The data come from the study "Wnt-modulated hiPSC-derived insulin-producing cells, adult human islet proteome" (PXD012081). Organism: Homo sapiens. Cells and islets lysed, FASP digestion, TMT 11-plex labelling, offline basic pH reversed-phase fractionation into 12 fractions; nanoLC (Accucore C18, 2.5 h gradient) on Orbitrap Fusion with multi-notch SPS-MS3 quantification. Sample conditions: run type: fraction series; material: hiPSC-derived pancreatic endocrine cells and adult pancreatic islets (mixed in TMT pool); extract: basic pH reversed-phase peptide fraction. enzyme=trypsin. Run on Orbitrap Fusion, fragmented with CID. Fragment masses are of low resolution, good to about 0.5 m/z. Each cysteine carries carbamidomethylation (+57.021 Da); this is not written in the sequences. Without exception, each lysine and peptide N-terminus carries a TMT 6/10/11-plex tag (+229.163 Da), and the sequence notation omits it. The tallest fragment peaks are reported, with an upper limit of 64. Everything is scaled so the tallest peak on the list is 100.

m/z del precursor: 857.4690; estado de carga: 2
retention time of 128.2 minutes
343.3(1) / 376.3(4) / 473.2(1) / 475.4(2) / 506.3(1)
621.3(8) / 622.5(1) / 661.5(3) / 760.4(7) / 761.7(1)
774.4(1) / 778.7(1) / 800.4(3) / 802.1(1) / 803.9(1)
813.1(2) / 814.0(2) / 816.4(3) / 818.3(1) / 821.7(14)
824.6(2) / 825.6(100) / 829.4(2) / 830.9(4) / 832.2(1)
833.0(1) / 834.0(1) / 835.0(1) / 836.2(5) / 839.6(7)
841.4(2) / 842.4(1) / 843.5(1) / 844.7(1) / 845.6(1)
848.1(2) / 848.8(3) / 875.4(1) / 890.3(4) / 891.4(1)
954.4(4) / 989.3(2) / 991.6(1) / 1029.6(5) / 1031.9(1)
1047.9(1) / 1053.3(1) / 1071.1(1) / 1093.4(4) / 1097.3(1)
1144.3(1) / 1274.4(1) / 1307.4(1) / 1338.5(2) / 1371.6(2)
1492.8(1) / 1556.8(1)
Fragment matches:
376.3 → y1
475.4 → y2
661.5 → y3
760.4 → y4
1093.4 → y7
621.3 → b3
954.4 → b6
821.7 → b5-H2O
622.5 → b3 iso1
Peptide: LYDM(ox)ADVWVK (confident, 99%)
Mods: oxidation on M4
Mass error: +1.2 ppm
Matched intensity: 21%
Bond coverage: 5 of 9
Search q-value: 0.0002
Organism: Homo sapiens